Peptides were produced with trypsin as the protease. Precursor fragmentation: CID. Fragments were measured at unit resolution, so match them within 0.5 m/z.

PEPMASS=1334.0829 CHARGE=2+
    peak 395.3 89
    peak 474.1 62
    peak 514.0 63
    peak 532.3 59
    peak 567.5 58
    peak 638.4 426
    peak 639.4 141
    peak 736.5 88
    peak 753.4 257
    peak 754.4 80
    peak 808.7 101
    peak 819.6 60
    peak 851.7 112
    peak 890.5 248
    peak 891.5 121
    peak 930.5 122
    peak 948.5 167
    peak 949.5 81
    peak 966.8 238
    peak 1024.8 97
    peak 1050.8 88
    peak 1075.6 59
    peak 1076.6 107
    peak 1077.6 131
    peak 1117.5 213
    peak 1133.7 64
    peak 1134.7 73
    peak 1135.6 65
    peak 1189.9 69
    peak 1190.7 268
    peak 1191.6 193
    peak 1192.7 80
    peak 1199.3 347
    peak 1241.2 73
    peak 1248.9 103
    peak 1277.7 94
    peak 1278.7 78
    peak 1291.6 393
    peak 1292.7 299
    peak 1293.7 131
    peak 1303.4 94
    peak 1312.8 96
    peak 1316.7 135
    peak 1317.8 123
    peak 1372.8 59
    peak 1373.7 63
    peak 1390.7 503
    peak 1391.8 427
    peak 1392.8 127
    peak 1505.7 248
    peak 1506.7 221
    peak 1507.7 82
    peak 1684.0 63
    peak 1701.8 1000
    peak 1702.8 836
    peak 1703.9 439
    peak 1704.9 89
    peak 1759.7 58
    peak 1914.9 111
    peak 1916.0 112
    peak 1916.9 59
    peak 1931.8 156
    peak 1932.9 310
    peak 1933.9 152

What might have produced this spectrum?
  ATVYGEDTEPVDVTGGWHDAGDYGR (0.99)

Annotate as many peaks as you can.
| m/z | ion |
|---|---|
| 395.3 | y3+ |
| 567.5 | y5+ |
| 638.4 | y6+ |
| 639.4 | y6+ 13C |
| 736.5 | b7+ |
| 753.4 | y7+ |
| 754.4 | y7+ 13C |
| 819.6 | b8-H2O+ |
| 851.7 | y16++ |
| 890.5 | y8+ |
| 891.5 | y8+ 13C |
| 948.5 | b9-H2O+ |
| 949.5 | b9-H2O+ 13C |
| 966.8 | y18++ |
| 1076.6 | y9+ |
| 1133.7 | y10+ |
| 1134.7 | a11+ |
| 1190.7 | y11+ |
| 1191.6 | y11+ 13C |
| 1277.7 | b12+ |
| 1278.7 | b12+ 13C |
| 1291.6 | y12+ |
| 1292.7 | y12+ 13C |
| 1372.8 | y13-H2O+ |
| 1373.7 | y13-NH3+ |
| 1390.7 | y13+ |
| 1391.8 | y13+ 13C |
| 1505.7 | y14+ |
| 1506.7 | y14+ 13C |
| 1701.8 | y16+ |
| 1702.8 | y16+ 13C |
| 1914.9 | b18+ or y18-NH3+ |